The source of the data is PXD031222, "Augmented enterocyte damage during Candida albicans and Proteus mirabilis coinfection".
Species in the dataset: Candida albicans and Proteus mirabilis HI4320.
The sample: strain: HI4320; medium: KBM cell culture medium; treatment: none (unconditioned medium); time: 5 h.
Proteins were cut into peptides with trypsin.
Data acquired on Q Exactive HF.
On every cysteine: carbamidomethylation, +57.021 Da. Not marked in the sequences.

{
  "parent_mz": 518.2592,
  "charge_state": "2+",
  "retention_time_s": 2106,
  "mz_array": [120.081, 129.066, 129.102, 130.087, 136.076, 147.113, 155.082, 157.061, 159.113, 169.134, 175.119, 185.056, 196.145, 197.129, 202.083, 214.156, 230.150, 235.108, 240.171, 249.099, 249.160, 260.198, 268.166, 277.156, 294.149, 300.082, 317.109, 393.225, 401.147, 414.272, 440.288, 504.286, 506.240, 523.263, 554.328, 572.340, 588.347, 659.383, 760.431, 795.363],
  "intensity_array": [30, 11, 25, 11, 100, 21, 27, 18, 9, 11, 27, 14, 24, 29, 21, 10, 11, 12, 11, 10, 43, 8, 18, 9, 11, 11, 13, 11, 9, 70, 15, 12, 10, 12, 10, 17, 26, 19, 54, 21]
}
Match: SNDFGTPGIK, probability 99%
PTMs: none
Calculated monoisotopic mass: 1034.5033 Da
Precursor error: +0.6 ppm
Explained intensity: 38%
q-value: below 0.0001
Protein: NADH dehydrogenase (ndh, B4EVE9)
Position in protein: 124-133
Protein's organism: Proteus mirabilis
Neutral mass: 1034.504 Da
Order not fixed by the main ion series: S1-N2, G5-T6, P7-G8
Ions assigned: 120.081 = immonium F; 129.102 = y1-18; 130.087 = y1-17; 147.113 = y1; 185.056 = b2-17; 202.083 = b2; 249.160 = y5-18^2+; 260.198 = y2; 268.166 = PGI internal; 300.082 = b3-17; 317.109 = b3; 414.272 = y4; 554.328 = y6-18; 572.340 = y6